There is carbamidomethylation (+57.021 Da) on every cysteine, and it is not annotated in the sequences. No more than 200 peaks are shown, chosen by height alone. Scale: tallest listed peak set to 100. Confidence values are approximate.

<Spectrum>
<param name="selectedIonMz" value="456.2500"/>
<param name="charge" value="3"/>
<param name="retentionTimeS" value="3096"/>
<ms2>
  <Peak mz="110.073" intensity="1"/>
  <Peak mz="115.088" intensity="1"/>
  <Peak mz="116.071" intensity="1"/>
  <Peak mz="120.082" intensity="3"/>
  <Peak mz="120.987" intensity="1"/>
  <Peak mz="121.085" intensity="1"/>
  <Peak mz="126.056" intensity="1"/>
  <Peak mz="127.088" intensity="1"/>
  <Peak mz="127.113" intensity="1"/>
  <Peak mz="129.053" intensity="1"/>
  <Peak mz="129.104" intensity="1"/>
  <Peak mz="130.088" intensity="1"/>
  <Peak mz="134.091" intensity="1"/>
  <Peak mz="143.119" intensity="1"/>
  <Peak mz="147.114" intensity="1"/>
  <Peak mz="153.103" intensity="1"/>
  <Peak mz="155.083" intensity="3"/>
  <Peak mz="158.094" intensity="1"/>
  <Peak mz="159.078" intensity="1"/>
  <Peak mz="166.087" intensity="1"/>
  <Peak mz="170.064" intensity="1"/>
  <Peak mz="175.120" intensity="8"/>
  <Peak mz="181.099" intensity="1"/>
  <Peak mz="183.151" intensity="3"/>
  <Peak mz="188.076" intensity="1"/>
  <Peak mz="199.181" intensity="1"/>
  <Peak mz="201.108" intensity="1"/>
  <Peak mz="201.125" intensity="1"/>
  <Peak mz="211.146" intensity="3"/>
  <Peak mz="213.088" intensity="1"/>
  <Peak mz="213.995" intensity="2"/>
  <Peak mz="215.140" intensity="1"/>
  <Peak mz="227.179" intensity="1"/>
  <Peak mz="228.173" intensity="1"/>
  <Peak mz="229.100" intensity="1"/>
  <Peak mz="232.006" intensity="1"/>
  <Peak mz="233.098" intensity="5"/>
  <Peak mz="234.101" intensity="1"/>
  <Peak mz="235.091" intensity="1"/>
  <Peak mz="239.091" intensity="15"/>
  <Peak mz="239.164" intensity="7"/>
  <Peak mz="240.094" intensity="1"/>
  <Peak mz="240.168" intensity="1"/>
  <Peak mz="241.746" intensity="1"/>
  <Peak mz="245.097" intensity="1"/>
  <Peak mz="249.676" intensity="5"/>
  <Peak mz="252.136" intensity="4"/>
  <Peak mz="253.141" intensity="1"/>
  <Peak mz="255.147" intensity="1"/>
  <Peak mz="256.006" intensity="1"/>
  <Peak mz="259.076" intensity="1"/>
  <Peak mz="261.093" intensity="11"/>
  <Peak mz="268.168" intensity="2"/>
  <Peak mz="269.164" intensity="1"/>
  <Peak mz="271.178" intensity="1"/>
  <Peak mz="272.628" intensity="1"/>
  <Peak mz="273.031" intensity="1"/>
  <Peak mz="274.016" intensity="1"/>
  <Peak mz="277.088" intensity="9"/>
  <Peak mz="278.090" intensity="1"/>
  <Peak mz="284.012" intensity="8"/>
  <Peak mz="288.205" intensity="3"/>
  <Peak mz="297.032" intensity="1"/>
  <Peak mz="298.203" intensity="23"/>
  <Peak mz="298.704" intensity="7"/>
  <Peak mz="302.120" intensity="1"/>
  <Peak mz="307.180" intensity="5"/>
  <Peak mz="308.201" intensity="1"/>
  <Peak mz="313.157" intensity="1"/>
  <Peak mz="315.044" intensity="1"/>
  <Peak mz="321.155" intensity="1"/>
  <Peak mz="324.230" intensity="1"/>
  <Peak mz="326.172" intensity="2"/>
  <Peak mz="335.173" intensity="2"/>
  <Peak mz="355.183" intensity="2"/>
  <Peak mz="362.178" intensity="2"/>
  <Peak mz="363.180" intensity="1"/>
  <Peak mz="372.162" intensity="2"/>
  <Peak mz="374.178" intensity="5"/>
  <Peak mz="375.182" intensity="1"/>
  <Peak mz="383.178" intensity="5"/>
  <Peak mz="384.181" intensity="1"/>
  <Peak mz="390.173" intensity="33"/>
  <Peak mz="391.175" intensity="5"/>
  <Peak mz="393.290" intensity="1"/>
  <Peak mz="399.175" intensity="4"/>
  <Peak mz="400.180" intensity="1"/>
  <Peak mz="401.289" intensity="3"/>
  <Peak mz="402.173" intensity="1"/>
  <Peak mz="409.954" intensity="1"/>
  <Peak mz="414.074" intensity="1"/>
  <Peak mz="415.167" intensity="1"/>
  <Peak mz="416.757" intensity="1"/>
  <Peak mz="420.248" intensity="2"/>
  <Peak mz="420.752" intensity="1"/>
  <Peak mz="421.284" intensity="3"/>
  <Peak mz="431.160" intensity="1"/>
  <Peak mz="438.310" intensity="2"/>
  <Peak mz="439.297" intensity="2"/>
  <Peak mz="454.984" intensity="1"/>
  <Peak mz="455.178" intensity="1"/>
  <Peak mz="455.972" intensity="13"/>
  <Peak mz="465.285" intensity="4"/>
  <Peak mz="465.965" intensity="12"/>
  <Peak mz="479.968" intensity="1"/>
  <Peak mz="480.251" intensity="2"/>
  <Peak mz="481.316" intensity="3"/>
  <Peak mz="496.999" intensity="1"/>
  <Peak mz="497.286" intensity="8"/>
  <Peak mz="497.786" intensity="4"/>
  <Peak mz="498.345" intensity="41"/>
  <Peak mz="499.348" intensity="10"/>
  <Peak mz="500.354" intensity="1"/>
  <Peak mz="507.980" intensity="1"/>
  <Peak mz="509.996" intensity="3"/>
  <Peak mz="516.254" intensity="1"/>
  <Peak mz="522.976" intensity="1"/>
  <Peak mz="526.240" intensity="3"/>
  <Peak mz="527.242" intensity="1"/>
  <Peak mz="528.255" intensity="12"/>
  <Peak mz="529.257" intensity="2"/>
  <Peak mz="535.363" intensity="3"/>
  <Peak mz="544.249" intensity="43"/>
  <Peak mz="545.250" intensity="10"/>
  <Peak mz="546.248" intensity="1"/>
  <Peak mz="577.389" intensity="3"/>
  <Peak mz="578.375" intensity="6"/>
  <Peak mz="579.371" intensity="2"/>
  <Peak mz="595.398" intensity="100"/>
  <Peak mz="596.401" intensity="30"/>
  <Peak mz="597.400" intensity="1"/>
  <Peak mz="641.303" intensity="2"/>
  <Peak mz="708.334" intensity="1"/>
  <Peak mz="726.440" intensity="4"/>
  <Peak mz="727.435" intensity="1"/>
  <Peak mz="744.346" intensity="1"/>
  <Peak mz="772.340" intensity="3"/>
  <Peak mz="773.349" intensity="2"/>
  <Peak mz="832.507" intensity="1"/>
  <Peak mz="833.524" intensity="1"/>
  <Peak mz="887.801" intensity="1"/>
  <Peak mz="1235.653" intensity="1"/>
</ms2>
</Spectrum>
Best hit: M(ox)EIPGPMPPLIR (confidence 98%)
Modifications: oxidation on M1 | Molecular formula: C61H103N15O16S2 | Theoretical neutral mass: 1365.7149 Da | Share of listed intensity explained: 69% | Backbone bonds with an ion: 9 of 11 | Protein match: Retinoic acid receptor gamma (RARG, P13631) | Location: 402-413 | Protein's organism: Homo sapiens
Matched peaks: 127.09 [internal PG-CO] | 155.08 [internal PG] | 158.09 [y1-NH3+] | 175.12 [y1+] | 183.15 [internal IP-CO] | 199.18 [internal LI-CO] | 211.15 [internal IP] | 213.09 [b2-CH4SO+] | 227.18 [internal LI] | 249.68 [y4++] | 252.14 [internal PGP] | 253.14 [internal PGP isotope] | 259.08 [b2-H2O+] | 268.17 [internal IPG] | 271.18 [y2-NH3+] | 277.09 [b2+] | 278.09 [b2+ isotope] | 288.21 [y2+] | 298.20 [y5++] | 298.70 [y5++ isotope] | 308.20 [internal PPL] | 324.23 [internal PLI] | 326.17 [b3-CH4SO+] | 362.18 [a3+] | 363.18 [a3+ isotope] | 372.16 [b3-H2O+] | 383.18 [internal PGPM] | 384.18 [internal PGPM isotope] | 390.17 [b3+] | 391.18 [b3+ isotope] | 401.29 [y3+] | 421.28 [internal PPLI] | 480.25 [b5-CH4SO+] | 481.32 [y4-NH3+] | 498.35 [y4+] | 499.35 [y4+ isotope] | 500.35 [y4+ 2nd isotope] | 516.25 [a5+] | 526.24 [b5-H2O+] | 527.24 [b5-H2O+ isotope] | 544.25 [b5+] | 545.25 [b5+ isotope] | 546.25 [b5+ 2nd isotope] | 578.38 [y5-NH3+] | 595.40 [y5+] | 596.40 [y5+ isotope] | 597.40 [y5+ 2nd isotope] | 641.30 [b6+] | 726.44 [y6+] | 744.35 [a7+] | 772.34 [b7+] | 773.35 [b7+ isotope]

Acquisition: The sample analysed here came from Homo sapiens. Enzyme used for proteolysis: trypsin. Fragmentation was done with HCD.